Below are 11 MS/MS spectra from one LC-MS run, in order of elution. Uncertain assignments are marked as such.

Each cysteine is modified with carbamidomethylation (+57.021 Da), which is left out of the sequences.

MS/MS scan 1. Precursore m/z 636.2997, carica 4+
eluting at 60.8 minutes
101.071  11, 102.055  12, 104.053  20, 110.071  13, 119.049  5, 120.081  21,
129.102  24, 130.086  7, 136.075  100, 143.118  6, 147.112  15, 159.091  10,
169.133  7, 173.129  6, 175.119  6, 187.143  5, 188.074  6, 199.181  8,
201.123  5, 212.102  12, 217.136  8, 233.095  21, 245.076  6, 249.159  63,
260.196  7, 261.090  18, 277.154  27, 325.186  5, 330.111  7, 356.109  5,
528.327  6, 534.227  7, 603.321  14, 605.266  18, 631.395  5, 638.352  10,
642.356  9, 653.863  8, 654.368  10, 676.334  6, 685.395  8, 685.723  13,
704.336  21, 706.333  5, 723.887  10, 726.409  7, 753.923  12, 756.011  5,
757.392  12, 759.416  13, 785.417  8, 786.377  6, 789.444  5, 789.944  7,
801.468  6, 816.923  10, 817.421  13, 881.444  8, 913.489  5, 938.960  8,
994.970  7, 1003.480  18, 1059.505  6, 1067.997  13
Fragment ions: 101.071 = imm Q | 102.055 = imm E | 104.053 = imm M | 120.081 = imm F | 136.075 = imm Y | 233.095 = int ME-CO | 245.076 = int ED | 249.159 = a2 | 261.090 = int ME | 277.154 = b2 | 642.356 = y10²⁺ | 723.887 = y11²⁺ | 756.011 = y18³⁺ | 759.416 = y12²⁺ | 816.923 = y13²⁺ | 817.421 = y13²⁺ iso1 | 881.444 = y14²⁺ | 938.960 = y15²⁺ | 994.970 = y16-NH3²⁺ | 1003.480 = y16²⁺ | 1067.997 = y17²⁺
Peptide call: YLMEEDEDAYKKQFSQYIKN
Confidence: 90%
Next best: nothing close
Precursor mass error: -1.4 ppm | Backbone bonds with an ion: 9 of 19 | Protein match: Large ribosomal subunit protein uL18 (RPL5, P46777) | Location: 210-229

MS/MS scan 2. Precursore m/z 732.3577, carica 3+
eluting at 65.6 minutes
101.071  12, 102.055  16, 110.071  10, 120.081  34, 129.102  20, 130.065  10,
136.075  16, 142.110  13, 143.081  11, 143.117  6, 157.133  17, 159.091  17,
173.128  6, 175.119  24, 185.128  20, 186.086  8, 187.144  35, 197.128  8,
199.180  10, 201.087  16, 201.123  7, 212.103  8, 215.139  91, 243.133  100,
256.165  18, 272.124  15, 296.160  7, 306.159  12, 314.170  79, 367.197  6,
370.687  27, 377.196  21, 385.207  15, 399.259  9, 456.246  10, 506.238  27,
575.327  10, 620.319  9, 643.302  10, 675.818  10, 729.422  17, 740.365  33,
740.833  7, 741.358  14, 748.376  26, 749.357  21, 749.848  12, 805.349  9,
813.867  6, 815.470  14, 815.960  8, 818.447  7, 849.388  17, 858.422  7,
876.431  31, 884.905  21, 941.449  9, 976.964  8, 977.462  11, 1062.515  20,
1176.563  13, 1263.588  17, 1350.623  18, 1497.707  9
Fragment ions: 102.055 = imm E | 120.081 = imm F | 143.081 = int AA | 159.091 = imm W | 215.139 = a2 | 243.133 = b2 | 296.160 = b3-H2O | 314.170 = b3 | 675.818 = y11²⁺ | 740.833 = y12-NH3²⁺ | 749.357 = y12²⁺ | 805.349 = y13-NH3²⁺ | 813.867 = y13²⁺ | 849.388 = y14²⁺ | 858.422 = y7-H2O | 876.431 = y7 | 884.905 = y15²⁺ | 941.449 = y16²⁺ | 976.964 = y17²⁺ | 977.462 = y17²⁺ iso1 | 1062.515 = y8 | 1176.563 = y9 | 1263.588 = y10 | 1350.623 = y11 | 1497.707 = y12
Peptide call: LEALAAEFSSNWQ(+0.98)KEAMRL
Confidence: 80%
Next best: LEALAAEFSSN(+0.98)WQKEAMRL - 10%
Too few site-determining ions to place the modification firmly.
Protein match: SUN domain-containing protein 2 (SUN2, Q9UH99) | Location: 287-305

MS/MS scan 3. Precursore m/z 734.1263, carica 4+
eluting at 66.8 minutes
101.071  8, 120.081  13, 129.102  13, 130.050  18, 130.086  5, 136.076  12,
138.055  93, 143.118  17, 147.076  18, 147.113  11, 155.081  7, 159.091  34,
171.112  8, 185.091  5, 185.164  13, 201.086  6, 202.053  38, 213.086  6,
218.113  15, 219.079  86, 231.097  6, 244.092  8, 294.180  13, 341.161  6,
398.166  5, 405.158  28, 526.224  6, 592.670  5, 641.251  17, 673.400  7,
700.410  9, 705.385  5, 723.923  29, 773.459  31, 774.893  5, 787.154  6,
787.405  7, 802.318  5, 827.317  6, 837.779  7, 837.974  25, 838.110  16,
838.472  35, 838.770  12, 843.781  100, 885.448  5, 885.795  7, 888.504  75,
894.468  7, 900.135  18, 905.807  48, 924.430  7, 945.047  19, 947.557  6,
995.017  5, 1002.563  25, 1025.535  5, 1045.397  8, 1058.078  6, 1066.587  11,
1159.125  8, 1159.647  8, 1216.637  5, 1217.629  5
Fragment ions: 101.071 = imm Q | 120.081 = imm F | 155.081 = b2-CH4SO | 159.091 = imm W | 185.091 = int PD-CO | 213.086 = int PD | 219.079 = b2 | 231.097 = int TE | 244.092 = int QD | 341.161 = b3-CH4SO | 398.166 = int PDGQ | 405.158 = b3 | 526.224 = int PDGQQ | 592.670 = y16³⁺ | 641.251 = int PDGQQD | 673.400 = y12²⁺ | 723.923 = y13²⁺ | 773.459 = y14²⁺ | 802.318 = b7 | 837.974 = y15²⁺ | 838.472 = y15²⁺ iso1 | 843.781 = y23³⁺ | 888.504 = y16²⁺ | 905.807 = y24³⁺ | 945.047 = y17²⁺ | 1002.563 = y18²⁺ | 1045.397 = b9 | 1058.078 = y19-NH3²⁺ | 1066.587 = y19²⁺ | 1159.125 = y21²⁺ | 1216.637 = y22²⁺
Peptide call: AM(+15.99)WPDGQQDITEVTKRPLTAGTLFKN
Confidence: 90%
Next best: nothing close
Precursor mass error: +0.3 ppm | Backbone bonds with an ion: 12 of 25 | Protein match: Unconventional myosin-Ig (MYO1G, B0I1T2) | Location: 557-582

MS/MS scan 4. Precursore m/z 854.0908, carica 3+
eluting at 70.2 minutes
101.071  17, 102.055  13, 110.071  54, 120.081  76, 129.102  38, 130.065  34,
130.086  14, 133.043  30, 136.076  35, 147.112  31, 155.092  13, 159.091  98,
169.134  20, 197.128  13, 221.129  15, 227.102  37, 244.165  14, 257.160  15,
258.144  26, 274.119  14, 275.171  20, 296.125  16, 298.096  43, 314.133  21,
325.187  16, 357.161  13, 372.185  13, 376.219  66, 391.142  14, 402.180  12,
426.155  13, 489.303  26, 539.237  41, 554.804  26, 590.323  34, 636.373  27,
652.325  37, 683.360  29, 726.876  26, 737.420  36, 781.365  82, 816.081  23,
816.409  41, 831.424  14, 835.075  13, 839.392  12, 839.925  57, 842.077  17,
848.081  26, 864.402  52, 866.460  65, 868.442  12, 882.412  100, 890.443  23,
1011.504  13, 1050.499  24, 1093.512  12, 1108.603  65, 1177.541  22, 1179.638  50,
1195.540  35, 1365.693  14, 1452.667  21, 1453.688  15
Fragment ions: 101.071 = imm Q | 102.055 = imm E | 110.071 = imm H | 120.081 = imm F | 133.043 = imm C(cam) | 159.091 = imm W | 296.125 = int PES-H2O | 298.096 = b2 | 314.133 = int PES | 402.180 = int CQL | 426.155 = b3 | 489.303 = y4 | 539.237 = b4 | 652.325 = b5 | 781.365 = b6 | 864.402 = b7-H2O | 882.412 = b7 | 1195.540 = b10 | 1452.667 = b12
Peptide call: HCQLLETPESWAKETFLTQKL as its M+1 isotope
Confidence: 50%
Next best: HCQLLETPESWAKETFLTQ(+0.98)KL - 35%
A deamidated peptide is hard to tell from a heavier isotope of the unmodified one.
Protein match: Nuclear pore complex protein Nup98-Nup96 (NUP98, P52948) | Location: 1589-1609

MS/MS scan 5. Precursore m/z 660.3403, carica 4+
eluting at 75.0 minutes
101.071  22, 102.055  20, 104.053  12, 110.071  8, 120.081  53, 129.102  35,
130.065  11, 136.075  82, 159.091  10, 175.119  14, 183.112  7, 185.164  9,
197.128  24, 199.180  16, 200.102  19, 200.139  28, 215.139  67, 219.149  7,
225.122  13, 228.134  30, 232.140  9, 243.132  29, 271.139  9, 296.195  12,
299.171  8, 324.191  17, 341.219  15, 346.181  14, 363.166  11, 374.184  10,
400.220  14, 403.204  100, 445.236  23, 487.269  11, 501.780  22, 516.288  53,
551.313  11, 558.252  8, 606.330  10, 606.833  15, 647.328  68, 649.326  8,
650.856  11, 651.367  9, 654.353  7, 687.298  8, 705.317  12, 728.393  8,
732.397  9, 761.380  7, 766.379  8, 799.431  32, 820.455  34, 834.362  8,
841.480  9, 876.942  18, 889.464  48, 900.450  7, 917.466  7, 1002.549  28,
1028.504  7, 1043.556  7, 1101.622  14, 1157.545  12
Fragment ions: 101.071 = imm Q | 102.055 = a1 | 104.053 = imm M | 120.081 = imm F | 136.075 = imm Y | 215.139 = a2 | 225.122 = b2-H2O | 243.132 = b2 | 324.191 = b3-H2O | 516.288 = y5 | 606.833 = y11-NH3²⁺ | 650.856 = y12²⁺ | 705.317 = b12²⁺ | 728.393 = b6-H2O | 732.397 = y13²⁺ | 766.379 = y20³⁺ | 889.464 = y16²⁺ | 900.450 = b8-H2O | 1028.504 = b9-H2O | 1157.545 = b10-H2O
Peptide call: ELVFKEDGQEYAQ(+0.98)VIKMLGNGRL
Confidence: 60%
Next best: nothing close

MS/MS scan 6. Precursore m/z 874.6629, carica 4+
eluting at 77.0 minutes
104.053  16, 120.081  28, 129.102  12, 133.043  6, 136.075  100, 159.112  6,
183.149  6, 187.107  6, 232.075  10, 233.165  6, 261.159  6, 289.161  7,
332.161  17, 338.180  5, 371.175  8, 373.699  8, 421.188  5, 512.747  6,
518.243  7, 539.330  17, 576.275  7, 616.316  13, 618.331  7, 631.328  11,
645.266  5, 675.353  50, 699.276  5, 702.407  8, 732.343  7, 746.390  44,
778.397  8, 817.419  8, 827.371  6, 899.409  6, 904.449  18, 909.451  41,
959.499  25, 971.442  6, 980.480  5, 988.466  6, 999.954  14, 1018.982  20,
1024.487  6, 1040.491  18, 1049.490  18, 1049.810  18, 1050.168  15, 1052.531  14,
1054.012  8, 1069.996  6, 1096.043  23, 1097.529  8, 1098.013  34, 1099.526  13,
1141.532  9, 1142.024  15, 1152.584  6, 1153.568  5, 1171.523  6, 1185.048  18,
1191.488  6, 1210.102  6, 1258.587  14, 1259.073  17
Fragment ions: 104.053 = imm M | 120.081 = imm F | 133.043 = imm C(cam) | 136.075 = imm Y | 159.112 = a2 | 187.107 = b2 | 332.161 = b3-H2O | 421.188 = int LCF | 518.243 = int PLCF | 732.343 = y19³⁺ | 827.371 = y14²⁺ | 971.442 = y16²⁺ | 980.480 = b8 | 999.954 = y17²⁺ | 1040.491 = y18-H2O²⁺ | 1049.490 = y18²⁺ | 1098.013 = y19²⁺ | 1141.532 = y20²⁺ | 1185.048 = y21²⁺ | 1258.587 = y22²⁺
Peptide call: VSYPLCFIFSSPVGCKPEQQMMYAGSKN(+0.98)RL
Confidence: 35%
Next best: VSYPLCFIFSSPVGCKPEQ(+0.98)QMMYAGSKNRL - 30%; VSYPLCFIFSSPVGCKPEQQ(+0.98)MMYAGSKNRL - 25%
Too few site-determining ions to place the modification firmly.
Protein match: Glia maturation factor gamma (GMFG, O60234) | Location: 82-111

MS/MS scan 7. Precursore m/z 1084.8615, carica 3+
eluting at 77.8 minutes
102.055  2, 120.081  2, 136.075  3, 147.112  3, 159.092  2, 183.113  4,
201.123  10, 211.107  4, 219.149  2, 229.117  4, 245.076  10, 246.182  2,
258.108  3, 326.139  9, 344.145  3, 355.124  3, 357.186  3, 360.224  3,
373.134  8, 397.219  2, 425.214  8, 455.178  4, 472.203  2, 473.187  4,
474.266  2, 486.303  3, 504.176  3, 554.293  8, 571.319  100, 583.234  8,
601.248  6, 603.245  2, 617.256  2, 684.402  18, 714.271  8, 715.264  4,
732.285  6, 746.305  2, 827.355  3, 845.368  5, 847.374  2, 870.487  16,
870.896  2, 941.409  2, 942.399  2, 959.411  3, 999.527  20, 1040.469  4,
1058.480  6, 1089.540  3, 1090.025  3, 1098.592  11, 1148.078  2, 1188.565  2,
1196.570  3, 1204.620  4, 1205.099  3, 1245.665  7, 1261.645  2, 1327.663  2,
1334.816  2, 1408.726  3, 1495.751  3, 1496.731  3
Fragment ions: 102.055 = imm E | 120.081 = imm F | 136.075 = imm Y | 147.112 = y1 | 159.092 = imm W | 201.123 = int EV-CO | 211.107 = int EV-H2O | 229.117 = int EV | 245.076 = int DE | 246.182 = y2 | 258.108 = int EQ | 344.145 = int EVD | 355.124 = int DEQ-H2O | 357.186 = int NKN | 360.224 = y3 | 373.134 = int DEQ | 425.214 = int PNNV | 472.203 = int VDEQ | 473.187 = int EVDE | 474.266 = y4 | 504.176 = int DEQM | 554.293 = y5-NH3 | 571.319 = y5 | 684.402 = y6 | 870.487 = y7 | 999.527 = y8 | 1098.592 = y9 | 1245.665 = y10 | 1408.726 = y11 | 1495.751 = y12
Peptide call: KEVDEQMLNVQNKNSSYFVEWIPNNVK
Confidence: 90%
Next best: nothing close
Precursor mass error: -9.0 ppm | Backbone bonds with an ion: 12 of 26

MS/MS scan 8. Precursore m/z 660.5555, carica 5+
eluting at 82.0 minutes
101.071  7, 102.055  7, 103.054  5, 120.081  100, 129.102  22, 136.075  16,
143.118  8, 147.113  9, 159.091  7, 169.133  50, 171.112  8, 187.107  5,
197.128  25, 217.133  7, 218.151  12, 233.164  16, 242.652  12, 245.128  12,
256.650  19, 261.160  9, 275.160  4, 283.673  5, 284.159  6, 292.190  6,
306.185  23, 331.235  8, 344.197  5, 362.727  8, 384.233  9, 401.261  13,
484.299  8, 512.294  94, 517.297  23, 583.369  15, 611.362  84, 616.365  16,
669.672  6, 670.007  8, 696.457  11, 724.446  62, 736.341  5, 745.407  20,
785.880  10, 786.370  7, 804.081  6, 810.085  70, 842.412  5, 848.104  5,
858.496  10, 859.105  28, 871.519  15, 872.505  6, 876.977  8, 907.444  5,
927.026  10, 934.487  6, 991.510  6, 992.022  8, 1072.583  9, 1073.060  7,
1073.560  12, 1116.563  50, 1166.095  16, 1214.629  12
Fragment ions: 101.071 = imm Q | 102.055 = imm E | 120.081 = imm F | 136.075 = imm Y | 169.133 = int PV-CO | 187.107 = int VS | 197.128 = int PV | 217.133 = int FP-CO | 233.164 = int IF-CO | 245.128 = int FP | 256.650 = b4²⁺ | 261.160 = int IF | 284.159 = int PVS | 306.185 = b5²⁺ | 331.235 = y3 | 344.197 = int FPV | 362.727 = b6²⁺ | 384.233 = b3 | 484.299 = a4 | 512.294 = b4 | 583.369 = a5 | 611.362 = b5 | 724.446 = b6 | 810.085 = y21³⁺ | 858.496 = y8 | 859.105 = y22³⁺ | 871.519 = b7 | 991.510 = y17²⁺ | 1073.060 = y18²⁺ | 1073.560 = y18²⁺ iso1 | 1116.563 = y19²⁺ | 1166.095 = y20²⁺ | 1214.629 = y21²⁺
Peptide call: RLNQVIFPVSYN(+0.98)DKFYKDVLEVGELAKL
Confidence: 90%
Next best: nothing close
Precursor mass error: -7.2 ppm | Backbone bonds with an ion: 11 of 27 | Protein match: N-alpha-acetyltransferase 50 (NAA50, Q9GZZ1) | Location: 21-48

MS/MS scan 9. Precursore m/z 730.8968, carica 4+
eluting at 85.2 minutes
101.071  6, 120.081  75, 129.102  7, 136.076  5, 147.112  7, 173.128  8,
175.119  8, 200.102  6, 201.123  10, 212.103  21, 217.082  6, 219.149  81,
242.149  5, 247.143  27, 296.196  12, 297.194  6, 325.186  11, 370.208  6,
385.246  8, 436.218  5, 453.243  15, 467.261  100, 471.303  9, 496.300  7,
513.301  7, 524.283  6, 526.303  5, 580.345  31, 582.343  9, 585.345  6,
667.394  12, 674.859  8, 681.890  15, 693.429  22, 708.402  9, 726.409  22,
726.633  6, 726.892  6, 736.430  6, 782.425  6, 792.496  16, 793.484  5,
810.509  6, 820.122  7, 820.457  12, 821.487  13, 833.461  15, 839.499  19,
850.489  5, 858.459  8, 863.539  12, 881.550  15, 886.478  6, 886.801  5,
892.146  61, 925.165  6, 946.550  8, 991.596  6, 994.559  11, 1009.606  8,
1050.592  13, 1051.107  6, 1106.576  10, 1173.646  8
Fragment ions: 120.081 = imm F | 219.149 = a2 | 247.143 = b2 | 674.859 = y11²⁺ | 726.633 = precursor-NH3⁴⁺ | 782.425 = y20³⁺ | 820.122 = y21³⁺ | 820.457 = y21³⁺ iso1 | 858.459 = y22³⁺ | 892.146 = y23³⁺ | 925.165 = y24³⁺ | 994.559 = y17²⁺ | 1051.107 = y18²⁺
Peptide call: FVTDIDELGKDLLLKCLTFN(+0.98)PAKRI
Confidence: 90%
Next best: nothing close
Precursor mass error: -6.8 ppm | Backbone bonds with an ion: 8 of 24 | Protein match: Cyclin-dependent kinase 6 (CDK6, Q00534) | Location: 265-289

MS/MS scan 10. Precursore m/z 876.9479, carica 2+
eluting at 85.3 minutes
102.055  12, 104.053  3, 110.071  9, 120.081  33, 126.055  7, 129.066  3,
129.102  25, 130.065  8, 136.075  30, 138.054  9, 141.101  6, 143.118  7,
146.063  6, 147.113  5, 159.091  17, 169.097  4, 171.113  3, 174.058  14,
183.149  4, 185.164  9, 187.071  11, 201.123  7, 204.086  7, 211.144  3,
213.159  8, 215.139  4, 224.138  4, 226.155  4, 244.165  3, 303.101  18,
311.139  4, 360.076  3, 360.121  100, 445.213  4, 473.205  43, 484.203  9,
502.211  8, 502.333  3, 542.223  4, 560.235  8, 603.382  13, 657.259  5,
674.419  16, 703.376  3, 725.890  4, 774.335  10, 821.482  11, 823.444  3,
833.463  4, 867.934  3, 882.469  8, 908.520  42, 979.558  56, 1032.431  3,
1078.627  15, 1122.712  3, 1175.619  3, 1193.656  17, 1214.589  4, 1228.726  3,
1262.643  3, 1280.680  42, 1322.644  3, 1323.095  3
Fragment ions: 102.055 = imm E | 104.053 = imm M | 120.081 = imm F | 143.118 = int GL-CO | 146.063 = a1 | 171.113 = int GL | 174.058 = b1 | 187.071 = int EG | 201.123 = int LS | 303.101 = b2 | 360.121 = b3 | 445.213 = a4 | 473.205 = b4 | 502.333 = y4 | 542.223 = b5-H2O | 560.235 = b5 | 603.382 = y5 | 657.259 = b6-H2O | 674.419 = y6 | 725.890 = y14²⁺ | 774.335 = b7 | 821.482 = y7 | 867.934 = precursor-H2O²⁺ | 908.520 = y8 | 979.558 = y9 | 1078.627 = y10 | 1193.656 = y11 | 1280.680 = y12
Peptide call: (+42.01)-MEGLSDVASFATKLKN
Confidence: 99%
Next best: nothing close
Precursor mass error: +2.8 ppm | Backbone bonds with an ion: 12 of 15 | Protein match: StAR-related lipid transfer protein 4 (STARD4, Q96DR4) | Location: 1-16

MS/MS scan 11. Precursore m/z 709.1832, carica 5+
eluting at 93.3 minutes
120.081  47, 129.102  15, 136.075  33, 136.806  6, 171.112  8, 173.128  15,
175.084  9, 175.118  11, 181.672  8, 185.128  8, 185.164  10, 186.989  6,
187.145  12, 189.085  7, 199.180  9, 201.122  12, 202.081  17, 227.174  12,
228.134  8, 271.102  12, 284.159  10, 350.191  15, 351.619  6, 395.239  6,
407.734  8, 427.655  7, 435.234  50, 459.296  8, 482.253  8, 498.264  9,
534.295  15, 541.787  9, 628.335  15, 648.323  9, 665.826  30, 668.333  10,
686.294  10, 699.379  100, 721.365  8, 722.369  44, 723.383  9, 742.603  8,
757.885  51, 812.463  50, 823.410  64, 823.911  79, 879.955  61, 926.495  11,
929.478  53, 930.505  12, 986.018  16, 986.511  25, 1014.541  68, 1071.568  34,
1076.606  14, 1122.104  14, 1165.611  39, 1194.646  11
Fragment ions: 136.075 = imm Y | 171.112 = int LG | 173.128 = int SL-CO | 185.128 = int AI | 189.085 = int ST | 201.122 = int SL | 202.081 = int NS | 228.134 = int IN | 350.191 = b6²⁺ | 498.264 = b9-H2O²⁺ | 541.787 = b10-H2O²⁺ | 628.335 = b5 | 665.826 = y11²⁺ | 699.379 = b6 | 722.369 = y12²⁺ | 757.885 = y13²⁺ | 812.463 = b7 | 823.410 = y14²⁺ | 823.911 = y14²⁺ iso1 | 879.955 = y15²⁺ | 926.495 = b8 | 929.478 = y16²⁺ | 986.018 = y17²⁺ | 986.511 = y17²⁺ iso1 | 1014.541 = y18²⁺
Peptide call: LRETQAINSSLSTLGLVIMALSNKESHVPYRN
Confidence: 90%
Next best: nothing close
Precursor mass error: +2.1 ppm | Backbone bonds with an ion: 12 of 31 | Protein match: Kinesin-like protein KIFC1 (KIFC1, Q9BW19) | Location: 586-617

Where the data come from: The biological material was derived from Homo sapiens. Recorded for this sample: extract: K-GG peptide immunoprecipitation; dose: 15 mg protein input. Fragmentation type: HCD.